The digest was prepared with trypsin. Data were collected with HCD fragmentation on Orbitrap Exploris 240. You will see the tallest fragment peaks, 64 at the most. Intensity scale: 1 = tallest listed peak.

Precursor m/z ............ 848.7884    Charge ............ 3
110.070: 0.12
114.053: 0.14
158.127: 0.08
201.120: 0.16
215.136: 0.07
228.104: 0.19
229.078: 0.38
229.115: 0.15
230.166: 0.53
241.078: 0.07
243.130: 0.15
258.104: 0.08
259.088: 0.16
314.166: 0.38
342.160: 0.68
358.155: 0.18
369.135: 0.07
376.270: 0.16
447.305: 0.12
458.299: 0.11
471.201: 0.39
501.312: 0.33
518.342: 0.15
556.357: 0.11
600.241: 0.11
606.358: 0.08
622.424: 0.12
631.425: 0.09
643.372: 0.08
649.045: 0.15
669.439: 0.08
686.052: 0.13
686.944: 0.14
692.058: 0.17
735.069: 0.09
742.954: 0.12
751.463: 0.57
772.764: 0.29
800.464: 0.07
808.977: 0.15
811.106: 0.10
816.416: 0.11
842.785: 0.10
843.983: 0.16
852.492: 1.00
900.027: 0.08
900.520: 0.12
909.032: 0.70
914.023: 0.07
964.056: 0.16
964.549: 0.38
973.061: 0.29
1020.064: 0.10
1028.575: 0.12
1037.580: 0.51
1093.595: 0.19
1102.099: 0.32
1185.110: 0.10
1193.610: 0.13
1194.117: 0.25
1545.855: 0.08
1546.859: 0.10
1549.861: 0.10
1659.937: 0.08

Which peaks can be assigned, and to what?
114.053 -> b1; 201.120 -> internal-LS; 215.136 -> internal-LE-CO; 229.078 -> b2; 229.115 -> internal-DL; 230.166 -> cleaved tag; 241.078 -> internal-EE-H2O; 243.130 -> internal-LE; 258.104 -> internal-EQ; 259.088 -> internal-EE; 314.166 -> a3; 342.160 -> b3; 358.155 -> internal-DLE; 376.270 -> y1; 447.305 -> y2; 471.201 -> b4; 501.312 -> y3-NH3; 518.342 -> y3; 600.241 -> b5; 622.424 -> y7²⁺; 631.425 -> y4; 686.944 -> y8²⁺; 735.069 -> y15³⁺; 742.954 -> y9-NH3²⁺; 751.463 -> y9²⁺; 772.764 -> y16³⁺; 800.464 -> y10-NH3²⁺; 808.977 -> y10²⁺; 811.106 -> y17³⁺; 842.785 -> precursor-H2O³⁺; 843.983 -> y11-NH3²⁺; 852.492 -> y11²⁺; 900.027 -> y12-H2O²⁺; 900.520 -> y12-NH3²⁺; 909.032 -> y12²⁺; 964.056 -> y13-H2O²⁺; 964.549 -> y13-NH3²⁺; 973.061 -> y13²⁺; 1028.575 -> y14-H2O²⁺; 1037.580 -> y14²⁺; 1093.595 -> y15-NH3²⁺; 1102.099 -> y15²⁺

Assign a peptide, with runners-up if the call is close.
{"[+42.0106]-ADLEEQLSDEEK[+229.1629]VRIAAK[+229.1629]": "99%"}